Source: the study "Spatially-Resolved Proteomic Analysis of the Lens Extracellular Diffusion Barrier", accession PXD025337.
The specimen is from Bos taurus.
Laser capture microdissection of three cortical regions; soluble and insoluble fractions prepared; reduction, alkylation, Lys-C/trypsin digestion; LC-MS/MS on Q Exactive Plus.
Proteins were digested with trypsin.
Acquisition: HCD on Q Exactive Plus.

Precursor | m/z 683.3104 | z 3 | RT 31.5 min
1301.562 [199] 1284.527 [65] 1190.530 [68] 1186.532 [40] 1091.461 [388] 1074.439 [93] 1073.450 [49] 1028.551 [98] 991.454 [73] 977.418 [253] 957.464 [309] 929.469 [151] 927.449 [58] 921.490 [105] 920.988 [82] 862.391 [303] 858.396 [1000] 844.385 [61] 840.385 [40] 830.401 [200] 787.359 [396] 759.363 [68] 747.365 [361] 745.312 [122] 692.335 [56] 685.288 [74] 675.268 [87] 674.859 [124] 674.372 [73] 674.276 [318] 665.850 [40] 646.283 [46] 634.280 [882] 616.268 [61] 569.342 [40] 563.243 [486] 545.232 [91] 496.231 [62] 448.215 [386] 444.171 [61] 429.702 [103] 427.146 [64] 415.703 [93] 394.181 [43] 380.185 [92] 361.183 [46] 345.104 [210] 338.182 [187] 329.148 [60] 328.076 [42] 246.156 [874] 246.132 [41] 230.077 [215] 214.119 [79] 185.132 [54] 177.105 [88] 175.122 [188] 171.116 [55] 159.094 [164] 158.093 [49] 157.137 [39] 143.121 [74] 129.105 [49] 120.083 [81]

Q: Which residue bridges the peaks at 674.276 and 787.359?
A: The observed gap, 113.083, agrees with the residue mass of leucine or isoleucine (L/I), 113.084.

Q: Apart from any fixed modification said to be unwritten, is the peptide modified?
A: Negative.

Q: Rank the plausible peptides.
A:
- GDRSEELAVNDDLADSDAR, very strong

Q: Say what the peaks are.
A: {"y2 +AR": 246.156, "y3 +D": 361.183, "y4 +S": 448.215, "y5 +D": 563.243, "y6 +A": 634.280, "y7 +L": 747.365, "y8 +D": 862.391, "y9 +D": 977.418, "y10 +N": 1091.461, "y11 +V": 1190.530, "b5": 545.232, "b6 +E": 674.276, "b7 +L": 787.359, "b7++": 394.181, "b8 +A": 858.396, "b8++": 429.702, "b9 +V": 957.464, "b11 +ND": 1186.532, "b12 +D": 1301.562, "y1-NH3": 158.093, "y6-H2O": 616.268, "y10-H2O": 1073.450, "y10-NH3": 1074.439, "b8-H2O": 840.385, "b12-NH3": 1284.527, "a6": 646.283, "a7": 759.363, "a8": 830.401, "a9": 929.469, "internal-VN": 214.119, "internal-ND": 230.077, "internal-VND": 329.148, "internal-NDD": 345.104, "internal-VNDD": 444.171}

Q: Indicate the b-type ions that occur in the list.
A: b5, b6, b7, b8, b9, b11 and b12.

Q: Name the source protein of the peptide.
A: Annexin A1 (ANXA1, P46193), residues 186 to 204; the same sequence is also encoded elsewhere (other genes: 1).

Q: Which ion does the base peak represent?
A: The m/z 858.396 peak is b8, meaning the first 8 residues (GDRSEELA), charge 1+.

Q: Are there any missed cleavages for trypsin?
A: Yes, 1; the enzyme did not cut after R3.